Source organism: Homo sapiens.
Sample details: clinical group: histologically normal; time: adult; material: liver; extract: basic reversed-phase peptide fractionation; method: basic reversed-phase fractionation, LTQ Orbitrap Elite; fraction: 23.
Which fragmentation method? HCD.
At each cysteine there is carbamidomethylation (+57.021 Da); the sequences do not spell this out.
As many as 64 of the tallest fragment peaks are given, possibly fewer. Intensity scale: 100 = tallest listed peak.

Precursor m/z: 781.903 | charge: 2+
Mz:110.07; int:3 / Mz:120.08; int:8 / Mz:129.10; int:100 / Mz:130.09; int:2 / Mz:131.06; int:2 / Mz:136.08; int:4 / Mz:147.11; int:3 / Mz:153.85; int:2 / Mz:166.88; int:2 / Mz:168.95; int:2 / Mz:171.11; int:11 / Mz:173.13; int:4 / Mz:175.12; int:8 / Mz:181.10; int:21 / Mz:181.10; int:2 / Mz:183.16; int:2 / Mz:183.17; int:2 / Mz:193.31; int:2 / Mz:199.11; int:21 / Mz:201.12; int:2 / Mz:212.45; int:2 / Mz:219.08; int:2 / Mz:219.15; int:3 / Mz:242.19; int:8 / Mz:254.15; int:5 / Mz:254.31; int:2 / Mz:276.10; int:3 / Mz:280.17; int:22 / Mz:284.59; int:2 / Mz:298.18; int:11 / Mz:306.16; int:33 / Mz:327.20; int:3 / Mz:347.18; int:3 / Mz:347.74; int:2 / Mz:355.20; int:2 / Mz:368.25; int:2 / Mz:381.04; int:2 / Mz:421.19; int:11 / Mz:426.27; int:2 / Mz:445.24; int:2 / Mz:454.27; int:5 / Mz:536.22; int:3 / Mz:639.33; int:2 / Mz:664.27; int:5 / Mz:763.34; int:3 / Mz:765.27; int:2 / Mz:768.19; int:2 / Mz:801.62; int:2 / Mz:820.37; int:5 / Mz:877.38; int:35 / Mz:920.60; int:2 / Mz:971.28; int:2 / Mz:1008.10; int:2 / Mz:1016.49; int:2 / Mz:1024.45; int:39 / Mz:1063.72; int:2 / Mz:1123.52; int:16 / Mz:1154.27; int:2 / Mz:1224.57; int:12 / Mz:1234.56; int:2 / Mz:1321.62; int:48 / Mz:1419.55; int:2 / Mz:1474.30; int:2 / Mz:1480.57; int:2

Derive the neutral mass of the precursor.
In daltons, 1561.791, from (m/z − 1.00728) × 2.

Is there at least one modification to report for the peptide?
The answer is no.

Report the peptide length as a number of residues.
It contains 14 residues.

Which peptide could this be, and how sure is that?
IKPTVFGGVQDDMR (prob. 99%)

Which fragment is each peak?
175.12 [y1] | 306.16 [y2] | 421.19 [y3] | 536.22 [y4] | 664.27 [y5] | 763.34 [y6] | 820.37 [y7] | 877.38 [y8] | 1024.45 [y9] | 1123.52 [y10] | 1224.57 [y11] | 1321.62 [y12] | 242.19 [b2] | 171.11 [internal PT-CO] | 173.13 [internal TV-CO] | 181.10 [internal PT-H2O] | 199.11 [internal PT] | 201.12 [internal TV] | 280.17 [internal PTV-H2O] | 298.18 [internal PTV] | 327.20 [internal KPT] | 426.27 [internal KPTV] | 445.24 [internal PTVF] | 120.08 [imm. F]

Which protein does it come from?
Aldehyde dehydrogenase X, mitochondrial (ALDH1B1, P30837), residues 398 to 411.

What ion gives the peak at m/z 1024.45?
At m/z 1024.45 the ion is y9, which denotes the last 9 residues (FGGVQDDMR), charge 1+.